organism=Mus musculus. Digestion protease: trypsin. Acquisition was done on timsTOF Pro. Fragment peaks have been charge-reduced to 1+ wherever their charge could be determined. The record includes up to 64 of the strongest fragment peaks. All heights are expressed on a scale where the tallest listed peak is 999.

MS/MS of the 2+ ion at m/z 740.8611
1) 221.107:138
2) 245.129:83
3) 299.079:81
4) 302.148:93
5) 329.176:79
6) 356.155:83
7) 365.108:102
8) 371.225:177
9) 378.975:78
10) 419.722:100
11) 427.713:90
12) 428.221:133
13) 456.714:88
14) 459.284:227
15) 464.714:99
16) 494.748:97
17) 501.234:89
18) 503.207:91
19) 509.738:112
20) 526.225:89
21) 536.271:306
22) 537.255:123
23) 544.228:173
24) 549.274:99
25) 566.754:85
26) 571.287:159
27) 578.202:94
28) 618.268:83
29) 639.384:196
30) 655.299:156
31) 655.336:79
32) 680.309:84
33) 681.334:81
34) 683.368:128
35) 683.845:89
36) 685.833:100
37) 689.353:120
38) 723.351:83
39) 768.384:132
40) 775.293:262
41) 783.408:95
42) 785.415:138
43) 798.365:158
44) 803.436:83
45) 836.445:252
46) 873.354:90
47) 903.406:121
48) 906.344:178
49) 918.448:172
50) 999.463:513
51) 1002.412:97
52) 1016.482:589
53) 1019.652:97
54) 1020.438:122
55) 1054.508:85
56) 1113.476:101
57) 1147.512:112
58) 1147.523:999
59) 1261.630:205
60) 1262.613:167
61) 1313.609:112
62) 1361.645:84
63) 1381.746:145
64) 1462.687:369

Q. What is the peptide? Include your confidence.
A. LKEAQNTC(+57.02)AMLTT (confidence 99%)

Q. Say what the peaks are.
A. 371.225 = b3; 464.714 = b8-NH3++; 536.271 = y5; 681.334 = b12++; 768.384 = b7-NH3; 785.415 = b7; 999.463 = b9-NH3; 1016.482 = b9; 1147.523 = b10; 1361.645 = b12